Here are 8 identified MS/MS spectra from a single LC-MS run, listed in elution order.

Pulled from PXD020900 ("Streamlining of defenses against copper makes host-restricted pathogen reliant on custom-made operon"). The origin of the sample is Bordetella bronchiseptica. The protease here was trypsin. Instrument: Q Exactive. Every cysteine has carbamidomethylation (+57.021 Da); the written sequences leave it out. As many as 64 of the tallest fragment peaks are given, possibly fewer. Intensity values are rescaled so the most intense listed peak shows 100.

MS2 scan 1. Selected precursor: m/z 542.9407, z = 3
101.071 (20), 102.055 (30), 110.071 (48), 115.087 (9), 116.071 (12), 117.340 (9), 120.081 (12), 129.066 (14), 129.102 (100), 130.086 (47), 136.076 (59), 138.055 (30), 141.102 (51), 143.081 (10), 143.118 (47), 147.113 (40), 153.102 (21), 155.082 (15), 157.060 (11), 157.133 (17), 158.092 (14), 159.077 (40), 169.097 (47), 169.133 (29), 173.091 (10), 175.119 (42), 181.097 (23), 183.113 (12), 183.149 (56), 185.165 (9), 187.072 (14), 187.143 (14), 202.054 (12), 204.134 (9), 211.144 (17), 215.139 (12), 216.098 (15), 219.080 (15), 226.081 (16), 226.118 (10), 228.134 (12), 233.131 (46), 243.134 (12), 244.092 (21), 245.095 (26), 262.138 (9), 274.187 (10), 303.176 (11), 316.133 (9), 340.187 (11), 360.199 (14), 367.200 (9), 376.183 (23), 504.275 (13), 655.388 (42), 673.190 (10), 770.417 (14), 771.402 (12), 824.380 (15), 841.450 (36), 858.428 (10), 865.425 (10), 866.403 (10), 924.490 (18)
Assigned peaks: 147.113 [y(1)], 262.138 [y(2)], 376.183 [y(3)], 504.275 [y(4)], 169.097 [b(2)], 129.102 [y(1)-18], 130.086 [y(1)-17], 770.417 [y(7)-18], 771.402 [y(7)-17], 141.102 [a(2)], 102.055 [imm(E)]
Candidate: APIENEANNGLKNDK (0.90)

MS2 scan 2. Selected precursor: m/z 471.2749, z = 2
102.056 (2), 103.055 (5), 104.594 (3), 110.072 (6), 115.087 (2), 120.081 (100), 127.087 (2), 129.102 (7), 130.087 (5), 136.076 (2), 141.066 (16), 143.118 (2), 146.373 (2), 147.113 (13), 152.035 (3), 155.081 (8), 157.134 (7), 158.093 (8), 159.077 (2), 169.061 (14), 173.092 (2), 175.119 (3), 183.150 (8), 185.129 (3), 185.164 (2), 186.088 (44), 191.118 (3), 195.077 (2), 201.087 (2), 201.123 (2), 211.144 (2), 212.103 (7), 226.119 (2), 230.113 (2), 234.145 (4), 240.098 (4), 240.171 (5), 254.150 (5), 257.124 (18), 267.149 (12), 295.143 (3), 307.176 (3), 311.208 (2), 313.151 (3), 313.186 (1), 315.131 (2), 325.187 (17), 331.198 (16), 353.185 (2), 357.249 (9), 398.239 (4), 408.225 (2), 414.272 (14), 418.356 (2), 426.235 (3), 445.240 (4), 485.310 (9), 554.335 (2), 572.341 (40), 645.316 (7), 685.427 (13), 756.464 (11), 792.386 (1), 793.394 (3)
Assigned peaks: 147.113 [y(1)], 357.249 [y(3)], 414.272 [y(4)], 485.310 [y(5)], 572.341 [y(6)], 685.427 [y(7)], 756.464 [y(8)], 186.088 [b(2)], 257.124 [b(3)], 129.102 [y(1)-18], 130.087 [y(1)-17], 554.335 [y(6)-18], 169.061 [b(2)-17], 240.098 [b(3)-17], 353.185 [b(4)-17], 158.093 [a(2)], 127.087 [int(GP-28)], 141.066 [int(SA-18)], 155.081 [int(GP)], 157.134 [int(AI-28)], 159.077 [int(SA)], 183.150 [int(PI-28)], 185.129 [int(AI)], 201.123 [int(IS)], 211.144 [int(PI)], 226.119 [int(AGP)], 313.151 [int(SAGP)]
Candidate: ANAISAGPIK (0.99)

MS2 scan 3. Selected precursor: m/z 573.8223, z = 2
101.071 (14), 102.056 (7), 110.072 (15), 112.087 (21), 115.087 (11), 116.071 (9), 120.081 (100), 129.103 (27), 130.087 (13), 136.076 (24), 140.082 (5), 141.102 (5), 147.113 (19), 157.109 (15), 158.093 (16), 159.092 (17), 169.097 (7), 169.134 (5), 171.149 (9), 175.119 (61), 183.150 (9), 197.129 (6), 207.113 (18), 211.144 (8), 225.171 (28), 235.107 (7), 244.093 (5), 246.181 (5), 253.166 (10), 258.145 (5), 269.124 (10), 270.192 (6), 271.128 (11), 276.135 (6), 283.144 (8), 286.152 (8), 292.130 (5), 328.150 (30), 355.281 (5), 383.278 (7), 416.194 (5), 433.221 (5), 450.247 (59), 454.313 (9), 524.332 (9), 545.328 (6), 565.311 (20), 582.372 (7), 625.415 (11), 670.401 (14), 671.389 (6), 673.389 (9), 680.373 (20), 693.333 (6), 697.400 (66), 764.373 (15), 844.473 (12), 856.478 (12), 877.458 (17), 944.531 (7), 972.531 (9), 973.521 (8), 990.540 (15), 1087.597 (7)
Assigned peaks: 175.119 [y(1)], 450.247 [y(3)], 283.144 [y(4)^2], 693.333 [y(5)], 764.373 [y(6)], 877.458 [y(7)], 990.540 [y(8)], 270.192 [b(2)], 383.278 [b(3)], 454.313 [b(4)], 582.372 [b(5)], 697.400 [b(6)], 844.473 [b(7)], 972.531 [b(8)], 157.109 [y(1)-18], 158.093 [y(1)-17], 286.152 [y(2)-17], 433.221 [y(3)-17], 973.521 [y(8)-17], 253.166 [b(2)-17], 680.373 [b(6)-17], 355.281 [a(3)], 944.531 [a(8)], 565.311 [precursor-17^2], 244.093 [int(QD)], 276.135 [int(FQ)], 101.071 [imm(Q)], 112.087 [imm(R-17)], 120.081 [imm(F)]
Candidate: RLIAQDFQR (0.99)

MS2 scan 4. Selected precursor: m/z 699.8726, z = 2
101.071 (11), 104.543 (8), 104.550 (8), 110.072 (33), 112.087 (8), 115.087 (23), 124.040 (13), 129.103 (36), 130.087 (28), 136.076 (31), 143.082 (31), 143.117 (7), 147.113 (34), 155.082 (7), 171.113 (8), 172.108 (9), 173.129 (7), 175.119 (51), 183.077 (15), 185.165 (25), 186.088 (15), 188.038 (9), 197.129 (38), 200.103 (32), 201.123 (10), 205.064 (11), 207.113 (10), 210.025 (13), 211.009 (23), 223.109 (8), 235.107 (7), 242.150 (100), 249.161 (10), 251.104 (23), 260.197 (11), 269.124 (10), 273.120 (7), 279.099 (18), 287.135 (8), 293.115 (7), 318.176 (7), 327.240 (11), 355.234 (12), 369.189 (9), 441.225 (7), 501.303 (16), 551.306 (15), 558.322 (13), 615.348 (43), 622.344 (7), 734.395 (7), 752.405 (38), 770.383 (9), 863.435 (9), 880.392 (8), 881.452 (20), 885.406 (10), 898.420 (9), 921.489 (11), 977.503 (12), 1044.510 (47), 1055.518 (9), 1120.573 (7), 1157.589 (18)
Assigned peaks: 147.113 [y(1)], 260.197 [y(2)], 501.303 [y(5)], 558.322 [y(6)], 615.348 [y(7)], 752.405 [y(8)], 881.452 [y(9)], 441.225 [y(9)^2], 1044.510 [y(10)], 1157.589 [y(11)], 143.082 [b(2)], 242.150 [b(3)], 355.234 [b(4)], 129.103 [y(1)-18], 130.087 [y(1)-17], 734.395 [y(8)-18], 863.435 [y(9)-18], 115.087 [a(2)], 327.240 [a(4)], 143.117 [int(AV-28)], 155.082 [int(GP)], 171.113 [int(AV)], 173.129 [int(SI-28)], 201.123 [int(SI)], 269.124 [int(GGPG)], 293.115 [int(YE)], 110.072 [imm(H)], 136.076 [imm(Y)]
Candidate: AAVIYEHGGPGSIK (0.99)

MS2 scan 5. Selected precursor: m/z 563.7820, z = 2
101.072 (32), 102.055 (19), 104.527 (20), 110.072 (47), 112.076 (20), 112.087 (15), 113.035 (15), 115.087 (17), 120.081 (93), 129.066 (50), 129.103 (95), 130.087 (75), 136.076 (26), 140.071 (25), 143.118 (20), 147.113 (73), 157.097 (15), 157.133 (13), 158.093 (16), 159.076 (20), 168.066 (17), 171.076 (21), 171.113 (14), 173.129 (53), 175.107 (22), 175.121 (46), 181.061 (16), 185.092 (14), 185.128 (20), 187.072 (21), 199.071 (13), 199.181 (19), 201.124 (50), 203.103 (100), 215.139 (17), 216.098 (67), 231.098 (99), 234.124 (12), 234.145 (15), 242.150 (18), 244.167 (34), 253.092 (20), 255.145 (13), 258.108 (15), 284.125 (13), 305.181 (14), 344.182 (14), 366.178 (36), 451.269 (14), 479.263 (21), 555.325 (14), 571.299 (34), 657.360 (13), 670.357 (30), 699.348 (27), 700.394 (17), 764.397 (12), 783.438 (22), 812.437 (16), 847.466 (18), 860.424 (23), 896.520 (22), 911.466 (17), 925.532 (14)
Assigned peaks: 147.113 [y(1)], 764.397 [y(7)], 911.466 [y(8)], 216.098 [b(2)], 129.103 [y(1)-18], 130.087 [y(1)-17], 700.394 [y(7)-64], 847.466 [y(8)-64], 199.071 [b(2)-17], 120.081 [imm(F)]
Candidate: TNFNAM(ox)ATLK (0.90)
Probably co-isolated: TELIDHIASK, charge 2, m/z 563.81; its peaks: 231.098 [b(2)], 234.145 [y(2)], 305.181 [y(3)], 344.182 [b(3)], 555.325 [y(5)], 783.438 [y(7)], 896.520 [y(8)]

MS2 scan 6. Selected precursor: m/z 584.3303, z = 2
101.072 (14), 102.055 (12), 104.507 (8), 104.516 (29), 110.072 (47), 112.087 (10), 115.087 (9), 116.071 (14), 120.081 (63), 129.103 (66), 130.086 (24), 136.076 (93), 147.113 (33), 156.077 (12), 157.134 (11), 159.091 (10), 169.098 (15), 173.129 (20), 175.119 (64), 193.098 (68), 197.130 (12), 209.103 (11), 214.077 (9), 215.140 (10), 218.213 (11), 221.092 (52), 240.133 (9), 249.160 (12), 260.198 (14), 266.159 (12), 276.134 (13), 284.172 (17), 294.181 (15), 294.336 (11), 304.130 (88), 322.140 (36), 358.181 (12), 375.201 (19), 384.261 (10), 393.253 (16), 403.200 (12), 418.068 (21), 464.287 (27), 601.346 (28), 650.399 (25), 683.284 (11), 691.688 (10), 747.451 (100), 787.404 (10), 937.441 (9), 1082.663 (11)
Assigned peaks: 147.113 [y(1)], 284.172 [y(2)], 650.399 [y(6)], 747.451 [y(7)], 221.092 [b(2)], 322.140 [b(3)], 129.103 [y(1)-18], 130.086 [y(1)-17], 266.159 [y(2)-18], 304.130 [b(3)-18], 403.200 [b(4)-18], 193.098 [a(2)], 197.130 [int(VP)], 209.103 [int(AH)], 294.181 [int(VPP)], 393.253 [int(VPPV)], 464.287 [int(PPVVA)], 601.346 [int(PPVVAH)], 110.072 [imm(H)], 136.076 [imm(Y)]
Candidate: GYTVPPVVAHK (0.99)

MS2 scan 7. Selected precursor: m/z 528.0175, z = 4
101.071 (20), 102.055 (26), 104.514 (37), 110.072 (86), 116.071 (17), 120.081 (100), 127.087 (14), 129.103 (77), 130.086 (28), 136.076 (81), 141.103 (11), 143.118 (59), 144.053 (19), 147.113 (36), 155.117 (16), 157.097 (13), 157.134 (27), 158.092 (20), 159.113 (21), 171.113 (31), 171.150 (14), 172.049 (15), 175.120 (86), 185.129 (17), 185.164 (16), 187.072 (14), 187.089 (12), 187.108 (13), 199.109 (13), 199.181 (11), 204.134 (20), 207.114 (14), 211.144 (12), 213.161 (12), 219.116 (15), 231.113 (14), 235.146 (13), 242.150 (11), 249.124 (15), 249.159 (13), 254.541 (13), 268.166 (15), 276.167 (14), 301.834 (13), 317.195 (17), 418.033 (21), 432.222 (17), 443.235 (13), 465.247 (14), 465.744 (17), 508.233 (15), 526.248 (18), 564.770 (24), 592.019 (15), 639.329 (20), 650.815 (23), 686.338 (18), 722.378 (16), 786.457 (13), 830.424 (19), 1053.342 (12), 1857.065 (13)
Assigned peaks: 175.120 [y(1)], 317.195 [y(3)], 432.222 [y(4)], 564.770 [y(10)^2], 650.815 [y(12)^2], 686.338 [y(13)^2], 526.248 [b(5)], 639.329 [b(6)], 158.092 [y(1)-17], 508.233 [b(5)-18], 830.424 [b(16)-18^2], 242.150 [int(VAA)], 101.071 [imm(Q)], 102.055 [imm(E)], 110.072 [imm(H)]
Candidate: MGHVTIVAATPEQARDDAAR (0.90)

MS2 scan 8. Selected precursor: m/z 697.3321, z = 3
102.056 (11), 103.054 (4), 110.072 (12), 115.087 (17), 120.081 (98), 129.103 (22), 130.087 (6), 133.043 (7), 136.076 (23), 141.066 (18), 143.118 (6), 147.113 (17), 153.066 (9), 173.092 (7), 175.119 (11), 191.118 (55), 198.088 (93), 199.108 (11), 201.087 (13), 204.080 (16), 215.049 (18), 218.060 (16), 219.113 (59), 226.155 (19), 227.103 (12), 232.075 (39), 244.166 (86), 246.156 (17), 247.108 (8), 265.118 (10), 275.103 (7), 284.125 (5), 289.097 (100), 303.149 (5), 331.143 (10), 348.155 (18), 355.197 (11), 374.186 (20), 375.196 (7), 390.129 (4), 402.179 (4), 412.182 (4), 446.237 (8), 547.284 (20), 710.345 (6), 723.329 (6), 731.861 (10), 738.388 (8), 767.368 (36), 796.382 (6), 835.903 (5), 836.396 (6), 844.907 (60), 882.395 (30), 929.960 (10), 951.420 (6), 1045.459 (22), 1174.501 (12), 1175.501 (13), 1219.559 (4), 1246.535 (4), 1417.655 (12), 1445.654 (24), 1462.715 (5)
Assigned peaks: 147.113 [y(1)], 244.166 [y(2)], 951.420 [y(8)], 1462.715 [y(13)], 731.861 [y(13)^2], 796.382 [y(14)^2], 844.907 [y(15)^2], 929.960 [y(17)^2], 232.075 [b(2)], 289.097 [b(3)], 402.179 [b(4)], 129.103 [y(1)-18], 130.087 [y(1)-17], 226.155 [y(2)-18], 355.197 [y(3)-18], 835.903 [y(15)-18^2], 836.396 [y(15)-17^2], 204.080 [a(2)], 374.186 [a(4)], 284.125 [int(PEG)], 331.143 [int(CGL)], 412.182 [int(PEGQ)], 102.056 [imm(E)], 133.043 [imm(C(cam))], 136.076 [imm(Y)]
Candidate: ACGLPEGQGIRPGTYCEPK (0.90)
Probably co-isolated: FAEYDGYTAEAR, charge 2, m/z 696.81; its peaks: 175.119 [y(1)], 219.113 [b(2)], 246.156 [y(2)], 348.155 [b(3)], 446.237 [y(4)], 547.284 [y(5)], 710.345 [y(6)], 767.368 [y(7)], 882.395 [y(8)], 1045.459 [y(9)], 1174.501 [y(10)]